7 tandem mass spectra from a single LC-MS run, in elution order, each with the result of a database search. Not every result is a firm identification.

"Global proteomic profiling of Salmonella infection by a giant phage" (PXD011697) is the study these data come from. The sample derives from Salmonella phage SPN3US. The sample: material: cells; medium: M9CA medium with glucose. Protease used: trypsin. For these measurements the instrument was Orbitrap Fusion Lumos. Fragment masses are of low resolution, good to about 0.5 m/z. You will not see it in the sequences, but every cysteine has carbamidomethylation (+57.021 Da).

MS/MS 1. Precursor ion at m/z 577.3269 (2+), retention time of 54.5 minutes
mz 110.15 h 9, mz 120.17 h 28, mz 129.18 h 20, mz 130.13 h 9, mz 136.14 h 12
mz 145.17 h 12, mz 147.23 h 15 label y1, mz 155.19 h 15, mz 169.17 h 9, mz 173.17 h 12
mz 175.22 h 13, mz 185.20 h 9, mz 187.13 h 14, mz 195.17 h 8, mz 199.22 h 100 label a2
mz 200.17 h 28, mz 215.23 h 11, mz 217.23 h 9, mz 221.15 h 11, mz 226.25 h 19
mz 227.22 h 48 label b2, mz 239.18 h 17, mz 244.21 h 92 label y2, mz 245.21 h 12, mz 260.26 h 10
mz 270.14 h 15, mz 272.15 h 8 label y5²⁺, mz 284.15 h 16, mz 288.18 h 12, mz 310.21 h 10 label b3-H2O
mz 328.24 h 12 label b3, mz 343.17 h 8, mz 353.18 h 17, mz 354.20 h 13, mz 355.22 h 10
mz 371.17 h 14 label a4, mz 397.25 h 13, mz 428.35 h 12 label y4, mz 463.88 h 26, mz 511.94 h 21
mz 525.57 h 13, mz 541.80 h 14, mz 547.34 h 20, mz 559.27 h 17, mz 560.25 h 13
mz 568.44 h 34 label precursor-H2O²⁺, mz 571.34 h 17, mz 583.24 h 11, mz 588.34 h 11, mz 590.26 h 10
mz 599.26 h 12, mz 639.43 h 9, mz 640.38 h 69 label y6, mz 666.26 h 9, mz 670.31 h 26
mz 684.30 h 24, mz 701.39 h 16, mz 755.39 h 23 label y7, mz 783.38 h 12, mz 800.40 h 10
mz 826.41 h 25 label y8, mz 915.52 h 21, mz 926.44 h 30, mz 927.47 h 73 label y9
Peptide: LLTADPN[Deamidated]ALPK
How sure: high, 98%
Mods: deamidation on N7; Molecular formula: C52H88N12O17; Monoisotopic mass: 1152.6390 Da; Bond coverage: 8 of 10; Observed mass: 1152.639 Da

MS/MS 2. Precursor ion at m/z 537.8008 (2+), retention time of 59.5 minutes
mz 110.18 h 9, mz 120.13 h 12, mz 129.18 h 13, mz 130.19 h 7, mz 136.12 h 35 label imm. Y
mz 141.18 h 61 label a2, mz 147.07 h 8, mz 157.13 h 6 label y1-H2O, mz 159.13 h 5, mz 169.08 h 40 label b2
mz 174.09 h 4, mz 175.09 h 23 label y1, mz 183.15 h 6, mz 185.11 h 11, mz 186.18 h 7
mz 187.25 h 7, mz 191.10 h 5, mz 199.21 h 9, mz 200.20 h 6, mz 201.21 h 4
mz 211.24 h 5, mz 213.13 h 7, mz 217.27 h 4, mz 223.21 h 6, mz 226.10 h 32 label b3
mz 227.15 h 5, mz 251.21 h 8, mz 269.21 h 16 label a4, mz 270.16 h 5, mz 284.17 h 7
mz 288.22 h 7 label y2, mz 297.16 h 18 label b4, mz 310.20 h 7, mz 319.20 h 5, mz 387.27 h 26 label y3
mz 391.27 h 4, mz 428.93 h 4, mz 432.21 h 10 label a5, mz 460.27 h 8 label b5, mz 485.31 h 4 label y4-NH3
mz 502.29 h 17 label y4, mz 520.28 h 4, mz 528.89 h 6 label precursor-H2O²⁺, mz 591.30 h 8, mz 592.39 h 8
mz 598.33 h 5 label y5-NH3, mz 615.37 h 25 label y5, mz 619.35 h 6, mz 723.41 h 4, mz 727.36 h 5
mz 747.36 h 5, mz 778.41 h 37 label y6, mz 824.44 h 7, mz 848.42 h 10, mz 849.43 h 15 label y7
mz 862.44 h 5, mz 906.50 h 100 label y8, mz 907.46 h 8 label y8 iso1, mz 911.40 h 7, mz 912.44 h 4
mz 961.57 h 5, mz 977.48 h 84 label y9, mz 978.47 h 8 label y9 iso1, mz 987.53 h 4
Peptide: PAGAYLDVLR
How sure: high, 99%
Mods: none; Molecular formula: C49H79N13O14; Monoisotopic mass: 1073.5869 Da; Bond coverage: 9 of 9; Observed mass: 1073.587 Da

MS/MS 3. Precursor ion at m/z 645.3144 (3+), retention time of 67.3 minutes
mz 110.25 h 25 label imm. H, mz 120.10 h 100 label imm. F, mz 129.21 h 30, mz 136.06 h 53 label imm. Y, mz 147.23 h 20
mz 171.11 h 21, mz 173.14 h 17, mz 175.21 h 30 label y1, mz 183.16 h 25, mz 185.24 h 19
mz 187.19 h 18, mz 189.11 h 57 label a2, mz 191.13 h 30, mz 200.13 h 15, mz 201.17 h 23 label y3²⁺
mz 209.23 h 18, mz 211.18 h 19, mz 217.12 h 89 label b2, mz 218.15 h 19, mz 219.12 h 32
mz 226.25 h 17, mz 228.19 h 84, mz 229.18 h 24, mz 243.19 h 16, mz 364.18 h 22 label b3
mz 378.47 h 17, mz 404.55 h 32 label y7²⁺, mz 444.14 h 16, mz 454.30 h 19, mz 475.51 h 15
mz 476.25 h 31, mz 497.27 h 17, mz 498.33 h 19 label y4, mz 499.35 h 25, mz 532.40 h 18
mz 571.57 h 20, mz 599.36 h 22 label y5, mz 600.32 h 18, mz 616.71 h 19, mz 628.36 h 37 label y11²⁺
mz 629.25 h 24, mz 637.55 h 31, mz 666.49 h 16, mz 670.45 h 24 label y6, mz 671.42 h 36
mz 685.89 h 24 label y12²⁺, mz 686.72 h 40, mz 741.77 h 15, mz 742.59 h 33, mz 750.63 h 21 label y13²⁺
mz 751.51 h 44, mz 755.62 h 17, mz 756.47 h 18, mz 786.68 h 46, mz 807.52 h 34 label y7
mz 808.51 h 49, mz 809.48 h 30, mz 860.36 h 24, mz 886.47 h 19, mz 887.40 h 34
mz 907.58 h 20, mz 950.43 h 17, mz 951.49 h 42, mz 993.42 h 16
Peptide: SEFAEN[Deamidated]DAYVHATPLIR
How sure: low, 50%
Observed mass: 1932.921 Da

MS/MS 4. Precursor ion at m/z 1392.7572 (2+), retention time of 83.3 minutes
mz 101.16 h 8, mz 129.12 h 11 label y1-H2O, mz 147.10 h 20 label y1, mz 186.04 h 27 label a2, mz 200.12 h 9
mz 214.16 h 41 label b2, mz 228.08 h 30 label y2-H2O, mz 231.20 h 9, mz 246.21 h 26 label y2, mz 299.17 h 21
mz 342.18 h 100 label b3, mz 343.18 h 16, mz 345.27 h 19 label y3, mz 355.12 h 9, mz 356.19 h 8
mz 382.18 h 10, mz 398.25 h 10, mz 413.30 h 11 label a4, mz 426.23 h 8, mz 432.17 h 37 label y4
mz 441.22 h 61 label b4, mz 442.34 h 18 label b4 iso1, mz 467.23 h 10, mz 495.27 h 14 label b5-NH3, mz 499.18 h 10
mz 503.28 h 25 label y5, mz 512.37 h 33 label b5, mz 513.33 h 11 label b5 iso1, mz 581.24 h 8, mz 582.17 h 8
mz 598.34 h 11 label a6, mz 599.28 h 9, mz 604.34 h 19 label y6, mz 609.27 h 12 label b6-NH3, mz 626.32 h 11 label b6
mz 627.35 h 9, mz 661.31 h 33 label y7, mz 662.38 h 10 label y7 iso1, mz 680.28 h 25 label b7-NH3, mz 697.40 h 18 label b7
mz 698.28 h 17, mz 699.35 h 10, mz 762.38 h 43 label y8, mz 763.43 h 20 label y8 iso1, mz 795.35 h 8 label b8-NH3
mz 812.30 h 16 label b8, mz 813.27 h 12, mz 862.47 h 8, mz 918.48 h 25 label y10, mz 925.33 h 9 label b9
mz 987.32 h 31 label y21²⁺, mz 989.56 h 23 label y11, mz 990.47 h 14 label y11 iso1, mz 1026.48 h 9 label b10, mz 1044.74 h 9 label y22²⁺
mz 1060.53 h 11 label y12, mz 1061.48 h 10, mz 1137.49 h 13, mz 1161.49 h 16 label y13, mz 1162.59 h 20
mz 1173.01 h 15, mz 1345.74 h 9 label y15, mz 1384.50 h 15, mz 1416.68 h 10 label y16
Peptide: NVQVANADLTE[Methyl]AKAALTAAGVTGTASVVK
How sure: low, 60%
Not ruled out: NVQVANADLTEAK[Methyl]AALTAAGVTGTASVVK, very low, 30%
The site of the modification is ambiguous.
Observed mass: 2783.500 Da

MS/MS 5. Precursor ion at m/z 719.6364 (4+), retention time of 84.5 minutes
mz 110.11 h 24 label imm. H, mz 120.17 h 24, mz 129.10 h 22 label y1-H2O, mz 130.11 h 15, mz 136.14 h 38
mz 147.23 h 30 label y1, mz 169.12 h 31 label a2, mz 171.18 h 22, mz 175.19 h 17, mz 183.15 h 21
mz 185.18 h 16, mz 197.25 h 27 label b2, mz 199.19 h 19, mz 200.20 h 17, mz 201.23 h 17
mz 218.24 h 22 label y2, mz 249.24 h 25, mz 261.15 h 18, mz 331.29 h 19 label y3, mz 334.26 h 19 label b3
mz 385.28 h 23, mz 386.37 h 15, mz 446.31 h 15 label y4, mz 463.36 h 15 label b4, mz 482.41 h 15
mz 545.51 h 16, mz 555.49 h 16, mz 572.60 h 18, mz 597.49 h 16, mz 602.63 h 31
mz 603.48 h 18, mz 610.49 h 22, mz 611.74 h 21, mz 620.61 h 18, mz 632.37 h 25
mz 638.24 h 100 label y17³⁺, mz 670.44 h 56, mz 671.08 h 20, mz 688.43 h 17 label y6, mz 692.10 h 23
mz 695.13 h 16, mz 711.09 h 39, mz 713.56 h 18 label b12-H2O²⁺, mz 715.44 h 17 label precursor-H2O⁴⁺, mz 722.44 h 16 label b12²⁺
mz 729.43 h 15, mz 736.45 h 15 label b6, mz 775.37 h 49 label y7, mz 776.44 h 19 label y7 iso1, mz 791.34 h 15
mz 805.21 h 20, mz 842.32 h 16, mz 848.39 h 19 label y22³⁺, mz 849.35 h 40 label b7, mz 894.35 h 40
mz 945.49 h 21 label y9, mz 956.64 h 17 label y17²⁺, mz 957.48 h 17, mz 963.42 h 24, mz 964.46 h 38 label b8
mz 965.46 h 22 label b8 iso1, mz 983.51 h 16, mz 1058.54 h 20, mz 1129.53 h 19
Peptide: [Delta:H(2)C(2)]-VAHECILDIRPLKEETGISELDIAK
How sure: fairly high, 85%
Mods: an acetaldehyde adduct on the N-terminus; Monoisotopic mass: 2874.5161 Da; Bond coverage: 14 of 24; Observed mass: 2874.516 Da

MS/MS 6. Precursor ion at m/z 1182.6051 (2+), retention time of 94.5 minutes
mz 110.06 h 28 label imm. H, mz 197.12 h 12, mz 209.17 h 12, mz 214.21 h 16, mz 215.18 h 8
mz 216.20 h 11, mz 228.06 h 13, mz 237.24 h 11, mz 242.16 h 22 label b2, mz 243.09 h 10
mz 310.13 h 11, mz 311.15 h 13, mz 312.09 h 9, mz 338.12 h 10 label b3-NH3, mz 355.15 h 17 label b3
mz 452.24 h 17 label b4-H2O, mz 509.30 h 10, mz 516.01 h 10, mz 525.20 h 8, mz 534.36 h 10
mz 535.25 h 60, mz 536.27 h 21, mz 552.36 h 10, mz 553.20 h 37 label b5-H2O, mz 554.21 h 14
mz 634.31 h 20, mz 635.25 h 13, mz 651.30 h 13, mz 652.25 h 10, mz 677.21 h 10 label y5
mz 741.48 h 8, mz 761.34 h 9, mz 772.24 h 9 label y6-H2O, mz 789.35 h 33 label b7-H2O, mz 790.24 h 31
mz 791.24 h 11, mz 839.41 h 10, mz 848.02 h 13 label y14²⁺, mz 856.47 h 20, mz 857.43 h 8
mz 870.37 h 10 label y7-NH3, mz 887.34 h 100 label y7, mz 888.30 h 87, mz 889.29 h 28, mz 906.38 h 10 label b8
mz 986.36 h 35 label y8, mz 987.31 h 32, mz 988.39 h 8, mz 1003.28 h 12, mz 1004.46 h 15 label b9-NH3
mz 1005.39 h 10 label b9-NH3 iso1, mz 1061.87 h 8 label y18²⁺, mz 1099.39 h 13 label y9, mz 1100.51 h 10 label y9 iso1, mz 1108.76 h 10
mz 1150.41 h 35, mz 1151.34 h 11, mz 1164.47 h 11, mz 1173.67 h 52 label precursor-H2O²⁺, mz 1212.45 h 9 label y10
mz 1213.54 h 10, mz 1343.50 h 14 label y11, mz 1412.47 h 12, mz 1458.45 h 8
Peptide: QLIN[Deamidated]TVHVDMLIVPLRDEEE
How sure: medium, 70%
Observed mass: 2363.196 Da

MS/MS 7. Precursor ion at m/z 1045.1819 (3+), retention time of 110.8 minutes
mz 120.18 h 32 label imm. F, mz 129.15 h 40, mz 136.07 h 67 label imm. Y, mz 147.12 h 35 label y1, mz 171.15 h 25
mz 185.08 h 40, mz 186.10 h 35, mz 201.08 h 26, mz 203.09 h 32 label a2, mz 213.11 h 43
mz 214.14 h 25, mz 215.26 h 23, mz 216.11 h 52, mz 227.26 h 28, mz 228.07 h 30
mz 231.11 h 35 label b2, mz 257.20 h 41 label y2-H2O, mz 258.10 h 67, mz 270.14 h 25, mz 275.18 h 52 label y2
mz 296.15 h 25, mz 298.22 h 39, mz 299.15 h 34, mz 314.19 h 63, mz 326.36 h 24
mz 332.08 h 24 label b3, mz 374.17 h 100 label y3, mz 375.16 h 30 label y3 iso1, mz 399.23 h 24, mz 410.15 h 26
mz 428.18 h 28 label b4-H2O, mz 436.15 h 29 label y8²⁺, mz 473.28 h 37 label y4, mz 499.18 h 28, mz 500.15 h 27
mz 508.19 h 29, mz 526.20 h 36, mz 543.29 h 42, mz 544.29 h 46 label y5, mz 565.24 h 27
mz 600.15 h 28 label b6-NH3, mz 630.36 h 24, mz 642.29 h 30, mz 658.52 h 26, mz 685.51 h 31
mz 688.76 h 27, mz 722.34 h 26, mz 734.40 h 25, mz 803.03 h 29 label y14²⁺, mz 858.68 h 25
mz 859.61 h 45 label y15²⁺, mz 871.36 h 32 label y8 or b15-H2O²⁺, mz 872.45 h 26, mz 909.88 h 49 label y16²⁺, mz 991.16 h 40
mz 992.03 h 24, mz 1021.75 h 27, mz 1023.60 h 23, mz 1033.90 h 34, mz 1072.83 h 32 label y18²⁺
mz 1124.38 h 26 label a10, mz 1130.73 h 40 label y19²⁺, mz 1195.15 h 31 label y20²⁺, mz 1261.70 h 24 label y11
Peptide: ETTNNGQEDYYTITELFN[Deamidated]KDVLAVVQK
How sure: medium, 80%
Observed mass: 3132.524 Da